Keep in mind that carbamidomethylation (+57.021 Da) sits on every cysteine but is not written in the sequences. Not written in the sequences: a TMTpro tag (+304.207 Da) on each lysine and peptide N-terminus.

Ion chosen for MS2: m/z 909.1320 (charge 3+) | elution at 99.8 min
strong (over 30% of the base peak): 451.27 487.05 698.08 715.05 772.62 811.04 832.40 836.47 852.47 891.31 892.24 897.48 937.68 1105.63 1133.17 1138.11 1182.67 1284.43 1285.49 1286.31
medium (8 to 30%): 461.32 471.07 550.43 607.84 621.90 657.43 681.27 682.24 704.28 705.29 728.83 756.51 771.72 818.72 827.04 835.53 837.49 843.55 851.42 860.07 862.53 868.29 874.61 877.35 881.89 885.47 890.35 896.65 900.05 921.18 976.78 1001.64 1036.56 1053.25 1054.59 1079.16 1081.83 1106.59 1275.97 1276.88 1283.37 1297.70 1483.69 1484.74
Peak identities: 451.27 -> y1, 852.47 -> y4, 1054.59 -> y6, 1182.67 -> y7, 1297.70 -> y8, 1483.69 -> y10, 811.04 -> y11^2+, 921.18 -> y13^2+, 1133.17 -> y17^2+, 461.32 -> b2, 657.43 -> b4, 756.51 -> b5, 885.47 -> b6, 1105.63 -> b8, 621.90 -> b9^2+, 715.05 -> b11^2+, 772.62 -> b12^2+, 836.47 -> b13^2+, 937.68 -> b15^2+, 1001.64 -> b16^2+, 1081.83 -> b17^2+, 1138.11 -> b18^2+, 1036.56 -> y6-18, 1106.59 -> b8 isotope, 1484.74 -> y10 isotope
Putative peptide: GVPVVEGYHGEDQSDQCLK, probability 99%
Modified residues: only the fixed ones
Formula: C105[13C]14H187N27[15N]4O39S
Theoretical neutral mass: 2724.3674 Da
Intensity explained: 43%
Protein's organism: Homo sapiens
Observed mass: 2724.374 Da
Termini: one end was not made by the enzyme
Stretches of unproven order: G1-V2, P3-V4, G7-Y8, G10-E11, S14-D15

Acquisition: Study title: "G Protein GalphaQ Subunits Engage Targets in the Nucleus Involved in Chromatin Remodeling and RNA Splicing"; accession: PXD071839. The sample analysed here came from Homo sapiens. Peptides were generated by digestion with trypsin. Recorded with CID fragmentation (instrument: Orbitrap Fusion). Expect fragment mass errors of up to 0.5 m/z.